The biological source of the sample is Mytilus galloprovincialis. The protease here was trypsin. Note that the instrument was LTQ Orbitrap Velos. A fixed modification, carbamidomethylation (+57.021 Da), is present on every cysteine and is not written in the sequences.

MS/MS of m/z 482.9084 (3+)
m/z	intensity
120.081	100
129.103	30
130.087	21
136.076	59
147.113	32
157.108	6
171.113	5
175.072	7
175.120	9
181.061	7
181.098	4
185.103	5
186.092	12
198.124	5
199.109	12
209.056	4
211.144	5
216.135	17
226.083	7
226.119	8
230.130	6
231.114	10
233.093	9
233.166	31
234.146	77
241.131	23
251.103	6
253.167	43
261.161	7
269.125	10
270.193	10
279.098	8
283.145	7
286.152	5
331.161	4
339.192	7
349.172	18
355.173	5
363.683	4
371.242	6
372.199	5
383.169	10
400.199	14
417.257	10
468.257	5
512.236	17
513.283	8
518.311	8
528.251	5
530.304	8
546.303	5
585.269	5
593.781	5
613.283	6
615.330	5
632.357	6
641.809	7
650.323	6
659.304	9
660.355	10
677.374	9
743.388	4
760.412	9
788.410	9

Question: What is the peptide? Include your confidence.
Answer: FLRENQFYDSK, 99%

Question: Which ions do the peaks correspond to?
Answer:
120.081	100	Imm-F
129.103	30	y1-18
130.087	21	y1-17
136.076	59	Imm-Y
147.113	32	y1
157.108	6	none
171.113	5	none
175.072	7	none
175.120	9	none
181.061	7	none
181.098	4	none
185.103	5	none
186.092	12	none
198.124	5	none
199.109	12	none
209.056	4	none
211.144	5	none
216.135	17	y2-18
226.083	7	none
226.119	8	none
230.130	6	none
231.114	10	none
233.093	9	none
233.166	31	a2
234.146	77	y2
241.131	23	none
251.103	6	internal YD-28
253.167	43	none
261.161	7	b2
269.125	10	none
270.193	10	internal LR
279.098	8	internal YD
283.145	7	none
286.152	5	internal RE
331.161	4	y3-18
339.192	7	none
349.172	18	y3
355.173	5	none
363.683	4	none
371.242	6	none
372.199	5	none
383.169	10	none
400.199	14	none
417.257	10	b3
468.257	5	none
512.236	17	y4
513.283	8	internal LREN
518.311	8	a4
528.251	5	internal RENQ
530.304	8	none
546.303	5	b4
585.269	5	y9-17^2
593.781	5	y9^2
613.283	6	none
615.330	5	none
632.357	6	a5
641.809	7	none
650.323	6	y10^2
659.304	9	y5
660.355	10	b5
677.374	9	none
743.388	4	none
760.412	9	a6
788.410	9	b6

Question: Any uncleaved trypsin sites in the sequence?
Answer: 1 found, after R3.

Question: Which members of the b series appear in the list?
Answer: b2, b3, b4, b5 and b6.

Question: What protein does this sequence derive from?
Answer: Clathrin heavy chain (MGAL_10B026917, A0A8B6GYC9), residues 899 to 909.

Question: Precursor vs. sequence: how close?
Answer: The calculated value is m/z 482.9053, and the resulting error is +6.5 ppm.